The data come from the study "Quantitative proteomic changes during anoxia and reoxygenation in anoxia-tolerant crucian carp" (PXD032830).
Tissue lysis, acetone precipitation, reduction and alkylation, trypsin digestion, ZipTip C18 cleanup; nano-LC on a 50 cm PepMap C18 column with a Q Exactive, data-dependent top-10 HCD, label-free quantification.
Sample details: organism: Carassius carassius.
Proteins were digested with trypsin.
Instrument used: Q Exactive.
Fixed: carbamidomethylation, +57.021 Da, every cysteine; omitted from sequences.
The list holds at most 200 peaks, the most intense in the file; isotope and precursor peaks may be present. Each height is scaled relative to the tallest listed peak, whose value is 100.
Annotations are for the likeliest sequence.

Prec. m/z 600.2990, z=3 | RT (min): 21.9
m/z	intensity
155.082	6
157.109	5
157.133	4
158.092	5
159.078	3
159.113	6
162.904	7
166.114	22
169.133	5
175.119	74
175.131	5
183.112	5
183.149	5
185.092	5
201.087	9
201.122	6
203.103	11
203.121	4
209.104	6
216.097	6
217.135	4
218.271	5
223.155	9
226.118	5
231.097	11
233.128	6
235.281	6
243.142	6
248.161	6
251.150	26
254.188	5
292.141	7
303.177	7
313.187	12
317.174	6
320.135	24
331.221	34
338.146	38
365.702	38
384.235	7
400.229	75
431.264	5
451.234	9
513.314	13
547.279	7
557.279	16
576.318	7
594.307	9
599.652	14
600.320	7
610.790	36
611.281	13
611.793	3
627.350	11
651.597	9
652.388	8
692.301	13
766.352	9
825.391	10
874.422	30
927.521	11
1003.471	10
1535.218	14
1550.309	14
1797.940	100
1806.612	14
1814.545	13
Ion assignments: 157.109 y1-H2O, 158.092 y1-NH3, 166.114 y2²⁺, 175.119 y1, 201.087 b2, 226.118 b4²⁺, 320.135 b3-H2O, 331.221 y2, 338.146 b3, 365.702 y6²⁺, 451.234 b4, 557.279 y4-NH3, 610.790 y10²⁺
Best match: EAHLKPYDDGVQDRR
Confidence in the match: very high, 99%
Modified residues: none
Calculated monoisotopic mass: 1797.8758 Da
Matched intensity: 33%
Residues whose order the peaks leave open: E1-A2, P6-D9, G10-D13